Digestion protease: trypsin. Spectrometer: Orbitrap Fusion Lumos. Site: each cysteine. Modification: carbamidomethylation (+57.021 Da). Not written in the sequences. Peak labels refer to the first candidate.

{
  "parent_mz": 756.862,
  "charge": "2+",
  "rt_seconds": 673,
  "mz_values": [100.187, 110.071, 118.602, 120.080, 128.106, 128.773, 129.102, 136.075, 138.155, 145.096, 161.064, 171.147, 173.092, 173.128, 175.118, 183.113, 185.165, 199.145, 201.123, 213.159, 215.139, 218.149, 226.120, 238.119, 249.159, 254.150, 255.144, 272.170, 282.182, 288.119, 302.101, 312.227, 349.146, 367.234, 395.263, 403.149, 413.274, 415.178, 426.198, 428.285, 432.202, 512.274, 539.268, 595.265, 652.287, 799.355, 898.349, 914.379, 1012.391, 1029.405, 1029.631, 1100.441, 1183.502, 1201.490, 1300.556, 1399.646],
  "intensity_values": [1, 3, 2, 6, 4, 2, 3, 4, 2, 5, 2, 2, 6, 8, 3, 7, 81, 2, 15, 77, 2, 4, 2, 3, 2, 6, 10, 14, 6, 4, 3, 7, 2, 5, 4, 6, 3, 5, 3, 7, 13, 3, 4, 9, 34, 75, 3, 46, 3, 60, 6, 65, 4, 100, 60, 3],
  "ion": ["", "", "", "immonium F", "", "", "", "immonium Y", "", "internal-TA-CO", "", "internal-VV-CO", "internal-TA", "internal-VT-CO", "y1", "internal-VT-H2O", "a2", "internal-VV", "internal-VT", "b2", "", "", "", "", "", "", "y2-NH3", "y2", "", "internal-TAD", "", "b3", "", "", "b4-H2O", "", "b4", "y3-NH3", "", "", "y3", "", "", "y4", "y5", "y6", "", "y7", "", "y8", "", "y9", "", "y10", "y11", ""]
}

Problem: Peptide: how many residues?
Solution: The peptide has 13 residues.

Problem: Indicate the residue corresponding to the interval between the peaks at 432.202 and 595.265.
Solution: The peaks are 163.063 apart, matching tyrosine (Y) with residue mass 163.063.

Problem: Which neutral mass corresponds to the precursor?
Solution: The neutral mass is 1511.709 Da, from (m/z − 1.00728) × 2.

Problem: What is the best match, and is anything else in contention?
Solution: LVVTADDFGYCPR, very high, 99%